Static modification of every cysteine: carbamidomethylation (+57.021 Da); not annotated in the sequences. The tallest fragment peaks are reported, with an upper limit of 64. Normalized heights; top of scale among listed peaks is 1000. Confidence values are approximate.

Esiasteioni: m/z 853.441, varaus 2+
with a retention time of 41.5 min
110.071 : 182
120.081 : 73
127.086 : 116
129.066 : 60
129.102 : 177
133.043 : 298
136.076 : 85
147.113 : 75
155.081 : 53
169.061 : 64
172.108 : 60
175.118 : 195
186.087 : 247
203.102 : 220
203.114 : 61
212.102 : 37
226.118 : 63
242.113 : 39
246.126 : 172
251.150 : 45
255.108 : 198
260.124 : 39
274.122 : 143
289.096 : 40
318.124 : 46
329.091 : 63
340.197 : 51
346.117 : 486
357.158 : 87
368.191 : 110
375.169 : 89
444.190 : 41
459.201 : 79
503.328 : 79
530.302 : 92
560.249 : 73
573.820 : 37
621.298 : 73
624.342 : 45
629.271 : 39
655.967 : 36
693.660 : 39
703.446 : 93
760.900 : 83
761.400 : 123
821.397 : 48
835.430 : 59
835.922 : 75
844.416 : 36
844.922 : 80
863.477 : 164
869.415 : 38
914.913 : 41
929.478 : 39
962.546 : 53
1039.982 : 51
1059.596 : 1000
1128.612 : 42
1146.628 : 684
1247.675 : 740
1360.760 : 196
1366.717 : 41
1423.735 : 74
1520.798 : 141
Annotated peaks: 175.118 (y1 +R), 503.328 (y4 +SIK), 703.446 (y6 +SL), 863.477 (y7 +C), 962.546 (y8 +V), 1059.596 (y9 +P), 530.302 (y9++), 1146.628 (y10 +S), 573.820 (y10++), 1247.675 (y11 +T), 624.342 (y11++), 1360.760 (y12 +L), 1520.798 (y13 +C), 760.900 (y13++), 186.087 (b2 +GQ), 346.117 (b3 +C), 459.201 (b4 +L), 560.249 (b5 +T), 1128.612 (y10-H2O), 169.061 (b2-NH3), 329.091 (b3-NH3), 629.271 (b6-H2O), 318.124 (a3), 844.922 (precursor-NH3++), 246.126 (int. CL-CO), 274.122 (int. CL), 289.096 (int. QC), 357.158 (int. PVC), 375.169 (int. CLT), 444.190 (int. SPVC), 133.043 (imm. C(cam)), 761.400 (y13++ iso1)
Peptide matches:
1) GQCLTSPVCSLSIKR [99%]
Modifications: only the fixed ones; Elemental formula: C70H124N22O23S2; Intensity explained: 71%; Bonds covered: 10 of 14; Observed mass: 1704.867 Da

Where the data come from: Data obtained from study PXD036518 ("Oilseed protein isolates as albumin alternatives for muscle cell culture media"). Experimental condition: organism: Brassica napus; material: rapeseed protein isolate; extract: alkaline extraction, acid precipitation, soluble at pH 7.2, ultrafiltration 3 kDa. Digestion: trypsin. Peptides were fragmented with HCD and the spectra were recorded on Orbitrap Exploris 480.